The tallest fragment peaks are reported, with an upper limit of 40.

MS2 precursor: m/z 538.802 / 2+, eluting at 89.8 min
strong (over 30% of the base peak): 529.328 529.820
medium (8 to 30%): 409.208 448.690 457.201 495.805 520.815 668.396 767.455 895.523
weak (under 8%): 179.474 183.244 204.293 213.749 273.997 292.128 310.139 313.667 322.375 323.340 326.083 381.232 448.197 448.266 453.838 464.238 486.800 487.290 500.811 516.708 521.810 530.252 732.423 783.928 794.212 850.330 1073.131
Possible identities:
1. DTKPLIVQY	0.99
Modifications: none | Calculated monoisotopic mass: 1075.5914 Da | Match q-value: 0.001 | Neutral mass: 1075.589 Da
Assigned peaks:
ion	m/z
y2-18	292.13
y2	310.14
y3	409.21
b8(2+)	448.27
b6	668.40
y6	732.42
b7	767.46
b8	895.52

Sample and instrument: The origin of the sample is Homo sapiens. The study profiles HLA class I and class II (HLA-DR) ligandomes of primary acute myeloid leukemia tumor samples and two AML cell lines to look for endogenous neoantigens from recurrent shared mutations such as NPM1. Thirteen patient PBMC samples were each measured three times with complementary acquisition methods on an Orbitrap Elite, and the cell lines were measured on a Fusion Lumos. Conditions of this sample: material: peripheral blood mononuclear cells; clinical group: acute myeloid leukemia; extract: HLA-bound peptides (immunoprecipitation). Protease treatment was omitted before the peptides were measured. Fragmentation used: CID.